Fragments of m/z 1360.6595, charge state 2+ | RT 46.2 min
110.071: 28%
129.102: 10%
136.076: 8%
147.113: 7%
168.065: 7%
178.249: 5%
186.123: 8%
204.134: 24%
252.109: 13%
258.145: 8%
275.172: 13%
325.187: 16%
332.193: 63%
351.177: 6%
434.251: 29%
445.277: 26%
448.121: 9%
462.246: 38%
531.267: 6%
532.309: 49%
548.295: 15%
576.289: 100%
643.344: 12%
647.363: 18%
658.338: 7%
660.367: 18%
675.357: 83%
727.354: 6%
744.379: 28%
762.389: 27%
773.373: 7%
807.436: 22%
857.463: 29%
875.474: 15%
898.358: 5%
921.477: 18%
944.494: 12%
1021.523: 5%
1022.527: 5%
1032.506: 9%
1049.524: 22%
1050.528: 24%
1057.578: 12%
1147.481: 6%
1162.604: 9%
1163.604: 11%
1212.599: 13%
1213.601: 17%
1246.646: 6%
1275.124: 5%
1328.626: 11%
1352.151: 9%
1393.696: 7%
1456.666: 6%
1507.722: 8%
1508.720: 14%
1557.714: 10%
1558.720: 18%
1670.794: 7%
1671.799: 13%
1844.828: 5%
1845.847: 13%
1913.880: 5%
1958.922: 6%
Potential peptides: no reliable match
Precursor neutral mass: 2719.304 Da

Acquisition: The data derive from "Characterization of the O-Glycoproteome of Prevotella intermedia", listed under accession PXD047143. The analysed material came from Prevotella intermedia ATCC 25611 = DSM 20706. Recorded for this sample: strain: ATCC 25611. Protein digestion was performed with trypsin. Instrument = Orbitrap Fusion Lumos.